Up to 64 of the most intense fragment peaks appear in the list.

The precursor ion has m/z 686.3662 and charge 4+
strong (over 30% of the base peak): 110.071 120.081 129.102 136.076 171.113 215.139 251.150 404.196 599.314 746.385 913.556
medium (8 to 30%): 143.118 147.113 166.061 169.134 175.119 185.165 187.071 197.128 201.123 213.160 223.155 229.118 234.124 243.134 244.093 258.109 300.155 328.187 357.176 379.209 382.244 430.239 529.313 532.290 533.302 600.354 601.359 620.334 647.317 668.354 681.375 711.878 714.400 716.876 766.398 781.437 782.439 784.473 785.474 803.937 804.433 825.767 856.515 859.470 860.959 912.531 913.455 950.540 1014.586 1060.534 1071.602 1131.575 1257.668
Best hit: IHQEIAGEIFRQIANYLVDKPC(cam)K
Match confidence: 0.99
Lower-ranked matches: none
Chemical formula: C123H196N34O35S; Theoretical neutral mass: 2741.4323 Da; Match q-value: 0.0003; Observed mass: 2741.436 Da; Order not shown by the fragments: I1-H2, E4-Q12, I13-A14, P21-C22
Peak assignments: {"immonium Y": 136.076, "immonium F": 120.081, "immonium H": 110.071, "b2": 251.150, "y6": 746.385, "y3": 404.196, "y1-H2O": 129.102, "b15 2+": 860.959, "y5": 647.317, "y7": 859.470, "b14 2+ isotope": 804.433, "b12 2+": 711.878, "y4": 532.290, "internal-LVD": 328.187, "y1": 147.113, "internal-GEI": 300.155, "b14 2+": 803.937, "b3": 379.209, "y7 2+": 430.239, "a2": 223.155, "internal-AGE": 258.109}

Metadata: The peptides come from proteins digested with trypsin. Mass spectrometer Orbitrap Exploris 480, fragmentation HCD.